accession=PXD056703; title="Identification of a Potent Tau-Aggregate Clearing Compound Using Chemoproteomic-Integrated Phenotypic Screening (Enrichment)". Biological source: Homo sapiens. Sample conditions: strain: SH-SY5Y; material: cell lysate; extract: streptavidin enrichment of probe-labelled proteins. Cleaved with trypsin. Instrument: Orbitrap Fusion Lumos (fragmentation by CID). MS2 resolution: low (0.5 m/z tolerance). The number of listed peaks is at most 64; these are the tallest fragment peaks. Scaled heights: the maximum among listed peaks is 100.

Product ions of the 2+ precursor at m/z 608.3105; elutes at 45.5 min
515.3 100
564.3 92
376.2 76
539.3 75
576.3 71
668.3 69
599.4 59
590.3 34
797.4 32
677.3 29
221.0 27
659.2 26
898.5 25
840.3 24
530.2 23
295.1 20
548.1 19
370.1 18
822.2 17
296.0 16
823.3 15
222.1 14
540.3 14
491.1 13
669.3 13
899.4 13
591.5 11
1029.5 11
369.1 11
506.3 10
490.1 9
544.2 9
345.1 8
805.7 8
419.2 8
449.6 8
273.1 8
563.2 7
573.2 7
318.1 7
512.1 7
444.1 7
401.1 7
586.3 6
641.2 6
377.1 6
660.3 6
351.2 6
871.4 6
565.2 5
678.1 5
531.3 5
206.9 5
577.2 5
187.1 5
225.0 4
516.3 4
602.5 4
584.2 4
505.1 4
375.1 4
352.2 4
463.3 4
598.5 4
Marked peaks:
376.2 → y1
539.3 → y2
668.3 → y3
797.4 → y4
898.5 → y5
449.6 → y5++
1029.5 → y6
515.3 → y6++
187.1 → b2
318.1 → b3
419.2 → b4
548.1 → b5
677.3 → b6
840.3 → b7
506.3 → y6-H2O++
401.1 → b4-H2O
530.2 → b5-H2O
659.2 → b6-H2O
822.2 → b7-H2O
599.4 → prec-H2O++
377.1 → y1 13C
531.3 → b5-H2O 13C
540.3 → y2 13C
660.3 → b6-H2O 13C
669.3 → y3 13C
678.1 → b6 13C
899.4 → y5 13C
Plausible peptides:
1. SVMTEEYK[+229.1629]	99%
Calculated mass: 1214.6056 Da; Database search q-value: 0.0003; Protein's organism: Homo sapiens; Order not fixed by the main ion series: S1-V2